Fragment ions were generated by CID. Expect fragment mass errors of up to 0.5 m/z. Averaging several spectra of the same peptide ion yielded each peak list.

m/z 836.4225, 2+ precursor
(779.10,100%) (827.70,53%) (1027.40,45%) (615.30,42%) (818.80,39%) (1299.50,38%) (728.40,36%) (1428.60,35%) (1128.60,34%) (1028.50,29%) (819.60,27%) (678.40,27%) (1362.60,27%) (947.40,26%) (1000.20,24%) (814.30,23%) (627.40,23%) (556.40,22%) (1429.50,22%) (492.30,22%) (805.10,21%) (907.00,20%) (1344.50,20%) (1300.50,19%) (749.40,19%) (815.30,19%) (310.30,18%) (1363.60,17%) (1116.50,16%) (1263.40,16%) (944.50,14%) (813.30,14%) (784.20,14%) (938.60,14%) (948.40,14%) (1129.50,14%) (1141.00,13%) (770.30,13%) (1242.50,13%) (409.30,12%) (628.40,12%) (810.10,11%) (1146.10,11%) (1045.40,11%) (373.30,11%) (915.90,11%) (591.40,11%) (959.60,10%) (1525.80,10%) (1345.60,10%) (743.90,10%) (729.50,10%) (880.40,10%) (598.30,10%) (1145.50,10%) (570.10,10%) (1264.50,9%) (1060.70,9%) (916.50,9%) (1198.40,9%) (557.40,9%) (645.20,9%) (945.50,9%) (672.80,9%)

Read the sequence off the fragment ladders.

Neutral precursor mass: 1670.830 Da, from m/z 836.4225 at charge 2+.

Stepping through the y ions from the C-terminus, beginning from water plus a proton (19.018):
y2 310.30: +291.28 = a gap (could be K/Q + Y, in either order)
y3 409.30: +99.00 = V
y4 556.40: +147.10 = F
y5 627.40: +71.00 = A
y6 728.40: +101.00 = T
y8 1027.40: +299.00 = a gap (could be L/I + W, in either order)
y9 1128.60: +101.20 = T
y10 1242.50: +113.90 = N
y11 1299.50: +57.00 = G
y12 1428.60: +129.10 = E
Interval from the last y ion to the full peptide (MH+): 243.24 = a gap (could be D + K/Q, or E + N, or G + W, or R + S, in either order)

The b ladder begins at 1.007 (a proton) and is read from the N-terminus:
b(n) 373.30: +372.29 = a mass that would fit W + W
b(n) 645.20: +271.90 = a gap, left open
b(n) 944.50: +299.30 = a gap (could be L/I + W, in either order)
b(n) 1045.40: +100.90 = T
b(n) 1116.50: +71.10 = A
b(n) 1263.40: +146.90 = F
b(n) 1362.60: +99.20 = V
b(n) 1525.80: +163.20 = Y
How far from the last b ion to MH+ minus water? 128.03 = K/Q

These singly charged ions give only part of the sequence: (243.24 Da)EGNT(299.30 Da)TAFVY(K/Q).

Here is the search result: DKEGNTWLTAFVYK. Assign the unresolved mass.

The gap of 243.24 is DK, calculated 243.122.
The gap of 299.30 is WL, calculated 299.163.
Calculated mass 1670.830 Da; observed 1670.830 Da.

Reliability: confident, 99%
Assignments: {"y2": 310.30, "b3": 373.30, "y3": 409.30, "y4": 556.40, "y4 M+1": 557.40, "y5": 627.40, "y5 M+1": 628.40, "b6": 645.20, "y6": 728.40, "y6 M+1": 729.50, "y13²⁺": 779.10, "b7-H2O": 813.30, "b7-NH3": 814.30, "precursor-H2O²⁺": 827.70, "b8": 944.50, "b8 M+1": 945.50, "y8": 1027.40, "y8 M+1": 1028.50, "b9": 1045.40, "b10": 1116.50, "y9": 1128.60, "y9 M+1": 1129.50, "y10": 1242.50, "b11": 1263.40, "b11 M+1": 1264.50, "y11": 1299.50, "y11 M+1": 1300.50, "b12-H2O": 1344.50, "b12": 1362.60, "b12 M+1": 1363.60, "y12": 1428.60, "y12 M+1": 1429.50, "b13": 1525.80}